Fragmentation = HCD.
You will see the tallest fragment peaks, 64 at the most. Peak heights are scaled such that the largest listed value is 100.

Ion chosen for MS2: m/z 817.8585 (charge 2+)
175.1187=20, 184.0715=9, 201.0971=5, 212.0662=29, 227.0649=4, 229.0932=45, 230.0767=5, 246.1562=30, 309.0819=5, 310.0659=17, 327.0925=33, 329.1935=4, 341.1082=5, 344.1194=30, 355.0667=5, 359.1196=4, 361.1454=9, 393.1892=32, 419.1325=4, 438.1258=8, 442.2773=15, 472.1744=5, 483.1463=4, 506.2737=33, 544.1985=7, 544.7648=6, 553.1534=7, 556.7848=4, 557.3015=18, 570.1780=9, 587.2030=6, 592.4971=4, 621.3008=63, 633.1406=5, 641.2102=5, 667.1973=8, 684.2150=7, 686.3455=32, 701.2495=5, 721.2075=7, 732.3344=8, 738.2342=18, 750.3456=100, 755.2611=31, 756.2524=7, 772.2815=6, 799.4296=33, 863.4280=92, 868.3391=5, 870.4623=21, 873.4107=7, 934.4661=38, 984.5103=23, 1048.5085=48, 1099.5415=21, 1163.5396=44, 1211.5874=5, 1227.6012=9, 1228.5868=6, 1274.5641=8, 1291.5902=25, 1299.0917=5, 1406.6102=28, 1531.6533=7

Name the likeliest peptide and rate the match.
NNDQDNALEDLM[+15.9949]AR, 99%

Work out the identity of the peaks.
175.12 is y1, 246.16 is y2, 393.19 is y3, 506.27 is y4, 621.30 is y5, 750.35 is y6, 863.43 is y7, 934.47 is y8, 1048.51 is y9, 1163.54 is y10, 1291.59 is y11, 1406.61 is y12, 229.09 is b2, 344.12 is b3, 472.17 is b4, 587.20 is b5, 701.25 is b6, 772.28 is b7, 329.19 is y3-CH4SO, 442.28 is y4-CH4SO, 557.30 is y5-CH4SO, 686.35 is y6-CH4SO, 732.33 is y6-H2O, 799.43 is y7-CH4SO, 870.46 is y8-CH4SO, 984.51 is y9-CH4SO, 1099.54 is y10-CH4SO, 1227.60 is y11-CH4SO, 1274.56 is y11-NH3, 212.07 is b2-NH3, 327.09 is b3-NH3, 570.18 is b5-NH3, 684.22 is b6-NH3, 755.26 is b7-NH3, 868.34 is b8-NH3, 201.10 is a2, 230.08 is internal ND, 359.12 is internal DQD